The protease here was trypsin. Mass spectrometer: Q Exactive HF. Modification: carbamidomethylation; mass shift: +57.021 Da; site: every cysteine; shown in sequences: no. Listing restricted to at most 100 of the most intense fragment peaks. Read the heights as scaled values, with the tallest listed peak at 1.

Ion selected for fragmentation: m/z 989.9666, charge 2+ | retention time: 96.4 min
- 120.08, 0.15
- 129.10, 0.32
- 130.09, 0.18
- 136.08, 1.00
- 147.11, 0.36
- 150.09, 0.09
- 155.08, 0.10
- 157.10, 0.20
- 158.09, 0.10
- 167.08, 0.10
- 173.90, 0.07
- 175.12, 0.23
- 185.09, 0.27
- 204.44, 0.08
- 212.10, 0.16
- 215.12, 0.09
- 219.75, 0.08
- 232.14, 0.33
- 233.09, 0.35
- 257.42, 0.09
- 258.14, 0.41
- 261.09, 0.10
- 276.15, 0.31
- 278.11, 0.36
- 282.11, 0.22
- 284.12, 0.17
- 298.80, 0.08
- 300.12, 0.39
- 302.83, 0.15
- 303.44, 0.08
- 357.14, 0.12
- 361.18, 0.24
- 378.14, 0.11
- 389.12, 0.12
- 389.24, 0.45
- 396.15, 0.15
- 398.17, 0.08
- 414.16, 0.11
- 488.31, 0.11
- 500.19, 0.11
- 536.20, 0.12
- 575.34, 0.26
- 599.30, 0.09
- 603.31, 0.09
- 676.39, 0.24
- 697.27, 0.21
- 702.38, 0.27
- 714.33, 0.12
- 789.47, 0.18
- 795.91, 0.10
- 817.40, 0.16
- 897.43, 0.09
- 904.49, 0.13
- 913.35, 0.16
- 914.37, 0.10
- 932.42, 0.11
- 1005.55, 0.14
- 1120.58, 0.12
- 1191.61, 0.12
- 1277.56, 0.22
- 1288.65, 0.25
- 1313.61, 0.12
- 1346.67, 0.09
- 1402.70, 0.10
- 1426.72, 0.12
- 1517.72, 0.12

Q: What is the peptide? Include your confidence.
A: ADSDFLLERDDVIEEGR (confident)

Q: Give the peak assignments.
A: 120.08 -> imm. F, 158.09 -> y_1-NH3, 175.12 -> y_1, 215.12 -> y_2-NH3, 232.14 -> y_2, 361.18 -> y_3, 536.20 -> b_5, 603.31 -> y_5, 702.38 -> y_6, 795.91 -> y_13²⁺, 817.40 -> y_7, 932.42 -> y_8, 1277.56 -> b_11, 1313.61 -> y_11-NH3, 1426.72 -> y_12-NH3
Probable second peptide in the scan: YNPSNGGPADTDLTSVIEK (2+, m/z 989.47): 147.11 -> y_1, 276.15 -> y_2, 278.11 -> b_2, 389.24 -> y_3, 488.31 -> y_4, 575.34 -> y_5, 676.39 -> y_6, 789.47 -> y_7, 904.49 -> y_8, 1005.55 -> y_9, 1191.61 -> y_11, 1288.65 -> y_12, 1402.70 -> y_14